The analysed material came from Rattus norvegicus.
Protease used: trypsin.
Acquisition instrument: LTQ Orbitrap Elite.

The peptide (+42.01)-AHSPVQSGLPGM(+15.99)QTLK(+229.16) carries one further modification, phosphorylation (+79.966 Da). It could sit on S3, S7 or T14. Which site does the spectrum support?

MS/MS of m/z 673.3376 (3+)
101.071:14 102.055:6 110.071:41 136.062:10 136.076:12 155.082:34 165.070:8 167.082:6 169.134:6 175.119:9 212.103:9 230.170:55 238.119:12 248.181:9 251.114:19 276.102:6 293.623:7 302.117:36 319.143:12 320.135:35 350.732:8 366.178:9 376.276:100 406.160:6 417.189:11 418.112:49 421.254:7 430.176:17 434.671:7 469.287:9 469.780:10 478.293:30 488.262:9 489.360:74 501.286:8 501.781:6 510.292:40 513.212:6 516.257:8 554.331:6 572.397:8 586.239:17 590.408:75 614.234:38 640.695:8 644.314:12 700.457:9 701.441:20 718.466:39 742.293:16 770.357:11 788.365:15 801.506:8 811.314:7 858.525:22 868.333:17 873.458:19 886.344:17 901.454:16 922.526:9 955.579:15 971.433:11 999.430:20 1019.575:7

Result: site S3, (+42.01)-AHS(+79.97)PVQSGLPGM(+15.99)QTLK(+229.16). The assignment to S3 agrees with b3 at 418.112, b5 at 614.234 and b6 at 742.293, while the assignment to S7 does not. S3 fits b3 at 418.112, y7^2 at 510.292 and y3 at 590.408; the alternative, T14, fails to.

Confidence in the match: 0.99
Labelled peaks: 101.071 [imm(Q)], 110.071 [imm(H)], 155.082 [internal-PG], 230.170 [cleaved tag], 251.114 [b2], 276.102 [internal-M(+15.99)Q], 302.117 [internal-PGM(+15.99)], 320.135 [b3-98], 350.732 [y4-18^2], 366.178 [b7-98^2], 376.276 [y1], 406.160 [b7-18^2], 417.189 [b4-98], 418.112 [b3], 430.176 [internal-PGM(+15.99)Q], 434.671 [b8-18^2], 478.293 [y7-64^2], 489.360 [y2], 501.286 [y7-18^2], 501.781 [y7-17^2], 510.292 [y7^2], 516.257 [b5-98], 572.397 [y3-18], 586.239 [a5], 590.408 [y3], 614.234 [b5], 644.314 [b6-98], 700.457 [y4-18], 701.441 [y4-17], 718.466 [y4], 742.293 [b6], 788.365 [b8-98], 801.506 [y5-64], 811.314 [b7-18], 858.525 [y6-64], 868.333 [b8-18], 886.344 [b8], 901.454 [b9-98], 922.526 [y6], 955.579 [y7-64], 971.433 [a9], 999.430 [b9], 1019.575 [y7]